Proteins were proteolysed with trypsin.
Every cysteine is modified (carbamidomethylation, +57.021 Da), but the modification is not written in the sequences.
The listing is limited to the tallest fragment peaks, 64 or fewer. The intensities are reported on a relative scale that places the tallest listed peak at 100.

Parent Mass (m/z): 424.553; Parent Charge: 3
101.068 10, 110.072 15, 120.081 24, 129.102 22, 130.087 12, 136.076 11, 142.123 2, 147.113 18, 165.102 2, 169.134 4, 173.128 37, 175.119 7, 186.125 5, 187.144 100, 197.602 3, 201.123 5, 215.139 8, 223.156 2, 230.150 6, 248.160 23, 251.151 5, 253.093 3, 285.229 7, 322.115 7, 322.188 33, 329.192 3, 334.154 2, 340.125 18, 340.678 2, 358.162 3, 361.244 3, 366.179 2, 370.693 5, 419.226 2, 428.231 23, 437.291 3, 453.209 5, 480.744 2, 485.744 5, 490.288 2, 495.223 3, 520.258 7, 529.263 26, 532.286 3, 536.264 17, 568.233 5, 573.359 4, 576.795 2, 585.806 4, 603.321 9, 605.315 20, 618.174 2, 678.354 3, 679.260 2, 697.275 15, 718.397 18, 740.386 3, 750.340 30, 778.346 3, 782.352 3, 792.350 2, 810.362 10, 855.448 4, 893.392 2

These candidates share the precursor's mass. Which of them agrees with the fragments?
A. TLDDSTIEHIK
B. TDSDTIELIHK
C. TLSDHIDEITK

Option C: TLSDHIDEITK.

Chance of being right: 99%
Fragment matches: {"y(1)": 147.113, "y(2)": 248.160, "y(3)": 361.244, "y(4)": 490.288, "y(5)": 605.315, "y(6)": 718.397, "y(7)²⁺": 428.231, "y(8)²⁺": 485.744, "y(9)²⁺": 529.263, "y(10)²⁺": 585.806, "b(2)": 215.139, "y(1)-H2O": 129.102, "y(1)-NH3": 130.087, "y(2)-H2O": 230.150, "y(7)-H2O²⁺": 419.226, "y(9)-H2O²⁺": 520.258, "y(10)-H2O²⁺": 576.795, "b(8)-H2O": 893.392, "a(2)": 187.144, "internal LS-CO": 173.128, "internal LS": 201.123, "internal HI-CO": 223.156, "internal HI": 251.151, "internal DH": 253.093, "internal SDH-H2O": 322.115, "internal SDH": 340.125, "internal IDE": 358.162, "internal DHI": 366.179, "internal LSDH": 453.209, "internal HIDE": 495.223, "immonium H": 110.072}